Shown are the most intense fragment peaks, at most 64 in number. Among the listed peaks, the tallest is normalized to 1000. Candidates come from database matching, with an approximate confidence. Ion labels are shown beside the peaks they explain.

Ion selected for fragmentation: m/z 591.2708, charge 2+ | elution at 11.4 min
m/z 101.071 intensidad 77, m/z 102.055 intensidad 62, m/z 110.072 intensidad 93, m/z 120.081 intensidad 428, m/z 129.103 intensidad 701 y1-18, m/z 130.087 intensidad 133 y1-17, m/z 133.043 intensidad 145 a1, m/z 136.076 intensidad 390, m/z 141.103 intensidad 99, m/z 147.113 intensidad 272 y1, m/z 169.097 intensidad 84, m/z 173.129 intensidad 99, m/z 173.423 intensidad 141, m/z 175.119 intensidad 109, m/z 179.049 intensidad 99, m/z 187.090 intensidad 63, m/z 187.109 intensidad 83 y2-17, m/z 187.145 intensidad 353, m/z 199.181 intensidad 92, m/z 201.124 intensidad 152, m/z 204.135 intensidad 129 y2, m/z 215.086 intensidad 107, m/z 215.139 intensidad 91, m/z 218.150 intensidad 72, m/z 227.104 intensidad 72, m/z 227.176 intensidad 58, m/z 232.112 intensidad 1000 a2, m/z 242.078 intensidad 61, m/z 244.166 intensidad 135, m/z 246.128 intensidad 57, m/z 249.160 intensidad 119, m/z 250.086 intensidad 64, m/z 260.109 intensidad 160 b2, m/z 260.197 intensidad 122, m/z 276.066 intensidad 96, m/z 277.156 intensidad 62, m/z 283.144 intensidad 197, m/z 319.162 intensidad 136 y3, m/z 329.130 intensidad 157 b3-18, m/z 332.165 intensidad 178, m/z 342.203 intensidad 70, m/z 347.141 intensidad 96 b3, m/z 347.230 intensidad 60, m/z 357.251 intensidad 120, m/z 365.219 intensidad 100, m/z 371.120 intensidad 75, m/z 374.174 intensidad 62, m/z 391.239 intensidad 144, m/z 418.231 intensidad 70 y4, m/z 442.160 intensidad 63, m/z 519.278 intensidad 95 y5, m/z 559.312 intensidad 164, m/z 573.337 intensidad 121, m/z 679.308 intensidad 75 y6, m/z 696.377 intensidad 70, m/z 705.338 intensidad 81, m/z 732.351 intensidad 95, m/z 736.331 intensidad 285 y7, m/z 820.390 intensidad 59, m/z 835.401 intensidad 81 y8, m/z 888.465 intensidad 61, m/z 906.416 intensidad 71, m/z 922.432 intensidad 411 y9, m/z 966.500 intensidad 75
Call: C(+57.02)VSVGC(+57.02)TVDGK [0.99]
Molecular formula: C46H80N14O18S2
Calculated monoisotopic mass: 1180.5216 Da
Backbone bonds with an ion: 9 of 10
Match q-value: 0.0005
Measured neutral mass: 1180.527 Da
Peptide ends: one end was not made by the enzyme

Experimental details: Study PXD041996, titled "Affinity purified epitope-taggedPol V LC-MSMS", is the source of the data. The sample was taken from Arabidopsis thaliana. Conditions of this sample: strain: T87 cell line; material: cultured cells; genotype: stably expressing 3xFLAG-10xHis-NRPE1 and GFP; extract: anti-FLAG affinity purified Pol V complex; medium: JPL3 medium. Proteins were proteolysed with trypsin. Peptides were fragmented with HCD and the spectra were recorded on Q Exactive.